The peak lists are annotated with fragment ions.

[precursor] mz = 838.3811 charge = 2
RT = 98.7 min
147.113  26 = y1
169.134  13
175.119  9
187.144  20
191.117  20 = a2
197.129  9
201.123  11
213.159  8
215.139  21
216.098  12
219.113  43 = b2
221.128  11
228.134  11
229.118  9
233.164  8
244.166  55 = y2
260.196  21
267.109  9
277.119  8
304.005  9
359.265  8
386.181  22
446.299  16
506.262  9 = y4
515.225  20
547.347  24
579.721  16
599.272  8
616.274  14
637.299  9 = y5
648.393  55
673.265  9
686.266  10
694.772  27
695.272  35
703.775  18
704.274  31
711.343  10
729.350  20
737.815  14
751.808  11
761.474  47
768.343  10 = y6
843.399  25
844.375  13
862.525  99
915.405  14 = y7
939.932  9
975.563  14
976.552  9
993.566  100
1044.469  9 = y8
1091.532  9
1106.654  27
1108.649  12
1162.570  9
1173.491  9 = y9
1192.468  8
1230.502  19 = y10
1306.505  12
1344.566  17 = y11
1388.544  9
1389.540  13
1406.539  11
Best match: FALNGEEFMMFDPK
Est. probability: 99%
Mods: none | Formula: C77H110N16O22S2 | Precursor mass error: +3.2 ppm | Intensity explained: 20% | Bonds covered: 11 of 13 | Taxon: Bos taurus | Measured neutral mass: 1674.748 Da | Order not fixed by the main ion series: F1-A2, F11-D12

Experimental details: The sample originates from Bos taurus. Recorded for this sample: material: testes parenchyma. The peptides result from digestion with trypsin. The measurements used Q Exactive as the mass spectrometer and HCD for fragmentation.